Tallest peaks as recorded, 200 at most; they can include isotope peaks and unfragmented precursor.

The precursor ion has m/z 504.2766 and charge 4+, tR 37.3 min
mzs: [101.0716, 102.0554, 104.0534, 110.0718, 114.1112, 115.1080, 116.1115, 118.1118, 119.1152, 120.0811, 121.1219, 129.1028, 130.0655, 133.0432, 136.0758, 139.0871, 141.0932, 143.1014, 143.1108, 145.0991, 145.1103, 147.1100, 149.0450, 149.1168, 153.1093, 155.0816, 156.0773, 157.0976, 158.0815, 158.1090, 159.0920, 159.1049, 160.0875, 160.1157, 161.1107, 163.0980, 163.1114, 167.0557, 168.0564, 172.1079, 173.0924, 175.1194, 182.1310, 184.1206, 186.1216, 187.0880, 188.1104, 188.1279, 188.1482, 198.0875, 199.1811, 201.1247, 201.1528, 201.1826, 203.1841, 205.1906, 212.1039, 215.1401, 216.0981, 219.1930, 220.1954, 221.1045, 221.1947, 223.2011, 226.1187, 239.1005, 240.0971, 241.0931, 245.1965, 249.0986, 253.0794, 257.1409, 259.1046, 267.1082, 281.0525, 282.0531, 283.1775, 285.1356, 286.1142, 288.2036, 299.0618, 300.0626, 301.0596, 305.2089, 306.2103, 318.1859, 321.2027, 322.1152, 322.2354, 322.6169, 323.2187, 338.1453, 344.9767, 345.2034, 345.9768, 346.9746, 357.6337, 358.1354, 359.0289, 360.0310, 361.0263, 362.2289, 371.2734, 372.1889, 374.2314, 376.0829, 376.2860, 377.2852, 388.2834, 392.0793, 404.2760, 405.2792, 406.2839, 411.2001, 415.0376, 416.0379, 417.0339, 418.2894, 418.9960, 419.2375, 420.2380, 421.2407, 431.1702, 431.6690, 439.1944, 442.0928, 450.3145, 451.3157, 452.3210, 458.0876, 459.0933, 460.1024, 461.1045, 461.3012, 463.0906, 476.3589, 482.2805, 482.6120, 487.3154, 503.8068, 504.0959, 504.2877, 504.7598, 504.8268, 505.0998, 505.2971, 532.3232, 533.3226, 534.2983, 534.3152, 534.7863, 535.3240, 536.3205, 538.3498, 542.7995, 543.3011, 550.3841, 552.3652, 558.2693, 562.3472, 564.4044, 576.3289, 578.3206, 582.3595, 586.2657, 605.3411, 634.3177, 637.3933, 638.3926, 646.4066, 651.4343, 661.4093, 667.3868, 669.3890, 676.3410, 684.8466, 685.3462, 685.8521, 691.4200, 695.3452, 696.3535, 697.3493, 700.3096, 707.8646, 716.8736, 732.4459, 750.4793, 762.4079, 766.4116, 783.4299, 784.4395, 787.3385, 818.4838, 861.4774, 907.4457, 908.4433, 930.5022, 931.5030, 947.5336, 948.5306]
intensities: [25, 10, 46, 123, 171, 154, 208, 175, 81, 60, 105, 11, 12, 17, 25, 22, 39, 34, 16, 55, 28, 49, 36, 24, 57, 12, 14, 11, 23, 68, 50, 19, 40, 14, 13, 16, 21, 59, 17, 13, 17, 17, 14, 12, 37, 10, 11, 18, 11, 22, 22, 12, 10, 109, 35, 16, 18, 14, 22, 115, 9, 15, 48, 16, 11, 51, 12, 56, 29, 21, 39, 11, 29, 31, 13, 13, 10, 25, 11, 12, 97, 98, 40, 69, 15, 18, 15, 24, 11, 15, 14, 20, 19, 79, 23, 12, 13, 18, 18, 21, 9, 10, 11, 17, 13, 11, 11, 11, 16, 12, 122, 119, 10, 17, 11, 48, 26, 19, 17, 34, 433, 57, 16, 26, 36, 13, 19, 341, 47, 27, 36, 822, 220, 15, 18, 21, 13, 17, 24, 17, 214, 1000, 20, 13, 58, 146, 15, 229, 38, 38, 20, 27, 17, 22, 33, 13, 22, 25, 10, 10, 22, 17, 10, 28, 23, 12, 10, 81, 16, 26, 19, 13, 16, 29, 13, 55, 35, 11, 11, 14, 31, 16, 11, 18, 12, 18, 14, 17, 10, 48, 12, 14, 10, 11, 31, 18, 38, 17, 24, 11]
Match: [iTRAQ8plex]-DIITAEHFNSMK[iTRAQ8plex] (confidence 0.99)
Modifications: an iTRAQ 8-plex tag on the N-terminus and an iTRAQ 8-plex tag on K12 | Theoretical neutral mass: 2013.0815 Da | Precursor mass error: -2.1 ppm | Bond coverage: 11 of 11 | Observed mass: 2013.077 Da | Residues the ladder does not order: none
Peak labels: 451.3157 y1, 582.3595 y2, 669.3890 y3, 783.4299 y4, 930.5022 y5, 634.3177 y8^2, 684.8466 y9^2, 420.2380 b1, 533.3226 b2, 646.4066 b3, 818.4838 b5, 947.5336 b6, 542.7995 b7^2, 716.8736 b10^2, 766.4116 y4-NH3, 707.8646 b10-H2O^2, 338.1453 int. AEH, 439.1944 int. TAEH, 102.0554 E immonium, 104.0534 M immonium, 110.0718 H immonium, 114.1112 reporter ion, 115.1080 reporter ion, 116.1115 reporter ion, 118.1118 reporter ion, 119.1152 reporter ion, 121.1219 reporter ion, 421.2407 b1+i, 452.3210 y1+i, 543.3011 b7^2+i, 685.3462 y9^2+i, 685.8521 y9^2+2i, 784.4395 y4+i, 931.5030 y5+i, 948.5306 b6+i

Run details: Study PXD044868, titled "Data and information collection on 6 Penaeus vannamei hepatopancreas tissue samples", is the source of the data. Taxon: Penaeus vannamei. Experimental condition: material: hepatopancreas; treatment: white spot syndrome virus infection; time: 12 h post infection. The protease here was trypsin. Instrument of acquisition: Q Exactive HF.